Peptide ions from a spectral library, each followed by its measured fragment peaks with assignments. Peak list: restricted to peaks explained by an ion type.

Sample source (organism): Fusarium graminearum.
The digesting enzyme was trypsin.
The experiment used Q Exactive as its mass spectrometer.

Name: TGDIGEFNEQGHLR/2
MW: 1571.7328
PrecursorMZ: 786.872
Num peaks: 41
110.072 4 Imm-H
120.081 7 Imm-F
131.082 3 a2
159.077 14 b2
171.113 3 int IG
175.120 13 y1
187.071 4 int GE
201.124 15 int DI-CO
229.118 3 int DI
256.093 4 b3-H2O
258.109 3 int EQ
274.104 100 b3
288.204 9 y2
300.156 5 int IGE
359.195 15 a4
387.188 4 b4
408.238 3 y3-NH3
416.213 3 a5
425.261 8 y3
426.200 4 b5-H2O
444.211 5 b5
482.285 15 y4
573.253 5 b6
584.777 3 y10-H2O(2+)
585.271 3 y10-NH3(2+)
593.787 6 y10(2+)
610.343 21 y5
650.327 4 y11(2+)
650.828 4 y11(2+) iso1
721.369 3 y6-H2O
739.387 17 y6
836.404 5 y7-NH3
853.430 31 y7
983.481 6 y8-NH3
1000.499 42 y8
1112.525 4 y9-NH3
1129.542 19 y9
1168.558 3 y10-H2O
1169.546 10 y10-NH3
1186.563 88 y10
1299.646 7 y11
Assignment confidence: 99%